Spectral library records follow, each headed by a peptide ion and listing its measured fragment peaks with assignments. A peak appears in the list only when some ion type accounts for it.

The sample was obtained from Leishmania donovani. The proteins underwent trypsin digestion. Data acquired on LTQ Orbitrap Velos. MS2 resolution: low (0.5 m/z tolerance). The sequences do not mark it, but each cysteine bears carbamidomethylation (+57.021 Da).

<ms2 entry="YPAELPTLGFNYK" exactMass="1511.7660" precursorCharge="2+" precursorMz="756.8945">
<peaks>
  <p mz="260.99" intensity="3.53" label="b2"/>
  <p mz="310.14" intensity="1.93" label="y2"/>
  <p mz="314.14" intensity="2.54" label="b3-H2O"/>
  <p mz="332.16" intensity="3.97" label="b3"/>
  <p mz="424.18" intensity="2.83" label="y3"/>
  <p mz="433.12" intensity="2.56" label="a4"/>
  <p mz="461.23" intensity="7.54" label="b4"/>
  <p mz="546.20" intensity="15.08" label="a5"/>
  <p mz="556.31" intensity="3.65" label="b5-H2O"/>
  <p mz="571.29" intensity="1.77" label="y4"/>
  <p mz="574.30" intensity="11.98" label="b5"/>
  <p mz="628.31" intensity="11.16" label="y5"/>
  <p mz="842.51" intensity="2.18" label="y7"/>
  <p mz="885.49" intensity="3.64" label="b8"/>
  <p mz="921.47" intensity="7.35" label="y8-H2O"/>
  <p mz="939.43" intensity="100.00" label="y8"/>
  <p mz="942.54" intensity="1.42" label="b9"/>
  <p mz="1034.42" intensity="2.89" label="y9-H2O"/>
  <p mz="1052.59" intensity="22.75" label="y9"/>
  <p mz="1181.56" intensity="10.86" label="y10"/>
  <p mz="1203.67" intensity="2.02" label="b11"/>
  <p mz="1252.61" intensity="16.08" label="y11"/>
  <p mz="1349.60" intensity="2.90" label="b12-NH3"/>
</peaks>
</ms2>
ID confidence: firm, 99%

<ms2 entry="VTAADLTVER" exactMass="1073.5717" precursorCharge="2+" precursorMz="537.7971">
<peaks>
  <p mz="173.07" intensity="12.52" label="a2"/>
  <p mz="175.13" intensity="6.63" label="y1"/>
  <p mz="183.10" intensity="10.85" label="b2-H2O"/>
  <p mz="201.06" intensity="20.12" label="b2"/>
  <p mz="244.17" intensity="6.09" label="a3"/>
  <p mz="254.16" intensity="21.28" label="b3-H2O"/>
  <p mz="272.15" intensity="3.20" label="b3"/>
  <p mz="304.16" intensity="12.68" label="y2"/>
  <p mz="315.25" intensity="10.77" label="a4"/>
  <p mz="343.16" intensity="10.72" label="b4"/>
  <p mz="403.28" intensity="21.80" label="y3"/>
  <p mz="440.18" intensity="6.24" label="b5-H2O"/>
  <p mz="458.23" intensity="12.79" label="b5"/>
  <p mz="504.31" intensity="56.01" label="y4"/>
  <p mz="543.33" intensity="3.20" label="a6"/>
  <p mz="553.40" intensity="6.66" label="b6-H2O"/>
  <p mz="571.38" intensity="13.62" label="b6"/>
  <p mz="599.27" intensity="3.52" label="y5-H2O"/>
  <p mz="617.37" intensity="29.32" label="y5"/>
  <p mz="654.40" intensity="11.88" label="b7-H2O"/>
  <p mz="672.38" intensity="4.39" label="b7"/>
  <p mz="714.40" intensity="5.27" label="y6-H2O"/>
  <p mz="732.35" intensity="46.58" label="y6"/>
  <p mz="733.41" intensity="6.88" label="y6 13C"/>
  <p mz="753.50" intensity="7.18" label="b8-H2O"/>
  <p mz="803.49" intensity="36.06" label="y7"/>
  <p mz="874.44" intensity="100.00" label="y8"/>
  <p mz="975.57" intensity="14.45" label="y9"/>
</peaks>
</ms2>
ID confidence: firm, 99%

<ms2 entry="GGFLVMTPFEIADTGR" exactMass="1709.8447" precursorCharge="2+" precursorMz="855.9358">
<peaks>
  <p mz="262.08" intensity="4.36" label="b3"/>
  <p mz="333.30" intensity="4.16" label="y3"/>
  <p mz="347.32" intensity="3.40" label="a4"/>
  <p mz="375.19" intensity="9.97" label="b4"/>
  <p mz="446.31" intensity="17.52" label="a5"/>
  <p mz="474.30" intensity="22.56" label="b5"/>
  <p mz="605.37" intensity="7.86" label="b6"/>
  <p mz="632.41" intensity="4.92" label="y6"/>
  <p mz="688.41" intensity="23.17" label="b7-H2O"/>
  <p mz="706.40" intensity="6.74" label="b7"/>
  <p mz="744.39" intensity="4.99" label="y7-NH3"/>
  <p mz="761.34" intensity="4.46" label="y7"/>
  <p mz="932.59" intensity="6.82" label="b9-H2O"/>
  <p mz="1005.60" intensity="90.62" label="y9"/>
  <p mz="1106.55" intensity="100.00" label="y10"/>
  <p mz="1219.64" intensity="6.80" label="y11-H2O"/>
  <p mz="1237.58" intensity="32.84" label="y11"/>
  <p mz="1336.75" intensity="8.76" label="y12"/>
  <p mz="1361.70" intensity="3.68" label="b13-NH3"/>
</peaks>
</ms2>
ID confidence: firm, 99%

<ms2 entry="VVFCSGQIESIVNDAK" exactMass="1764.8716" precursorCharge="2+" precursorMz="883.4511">
<peaks>
  <p mz="333.14" intensity="17.61" label="y3"/>
  <p mz="346.22" intensity="16.43" label="b3"/>
  <p mz="447.14" intensity="56.40" label="y4"/>
  <p mz="506.19" intensity="13.44" label="b4"/>
  <p mz="528.31" intensity="20.04" label="y5-H2O"/>
  <p mz="546.21" intensity="90.62" label="y5"/>
  <p mz="659.43" intensity="33.23" label="y6"/>
  <p mz="746.42" intensity="81.30" label="y7"/>
  <p mz="778.37" intensity="39.92" label="b7"/>
  <p mz="891.48" intensity="36.18" label="b8"/>
  <p mz="970.47" intensity="13.23" label="y9-H2O"/>
  <p mz="988.45" intensity="100.00" label="y9"/>
  <p mz="989.55" intensity="19.26" label="y9 13C"/>
  <p mz="1020.54" intensity="50.93" label="b9"/>
  <p mz="1116.56" intensity="31.18" label="y10"/>
  <p mz="1173.53" intensity="78.37" label="y11"/>
  <p mz="1174.66" intensity="13.94" label="y11 13C"/>
  <p mz="1202.48" intensity="36.62" label="b11-H2O"/>
  <p mz="1220.66" intensity="19.65" label="b11"/>
  <p mz="1260.60" intensity="91.46" label="y12"/>
  <p mz="1301.68" intensity="21.46" label="b12-H2O"/>
  <p mz="1319.64" intensity="47.85" label="b12"/>
  <p mz="1420.57" intensity="51.76" label="y13"/>
  <p mz="1548.80" intensity="12.35" label="b14"/>
  <p mz="1619.80" intensity="17.13" label="b15"/>
</peaks>
</ms2>
ID confidence: firm, 99%

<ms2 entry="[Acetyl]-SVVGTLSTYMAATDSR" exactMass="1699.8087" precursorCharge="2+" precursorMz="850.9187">
<peaks>
  <p mz="328.18" intensity="28.61" label="b3"/>
  <p mz="478.16" intensity="66.16" label="y4"/>
  <p mz="549.28" intensity="100.00" label="y5"/>
  <p mz="620.24" intensity="70.90" label="y6"/>
  <p mz="668.39" intensity="42.53" label="b7-H2O"/>
  <p mz="751.47" intensity="51.61" label="y7"/>
  <p mz="950.50" intensity="51.66" label="b9"/>
  <p mz="1081.61" intensity="30.03" label="b10"/>
  <p mz="1102.51" intensity="31.57" label="y10"/>
  <p mz="1152.60" intensity="93.55" label="b11"/>
  <p mz="1223.59" intensity="58.06" label="b12"/>
  <p mz="1324.78" intensity="51.17" label="b13"/>
</peaks>
</ms2>
ID confidence: firm, 99%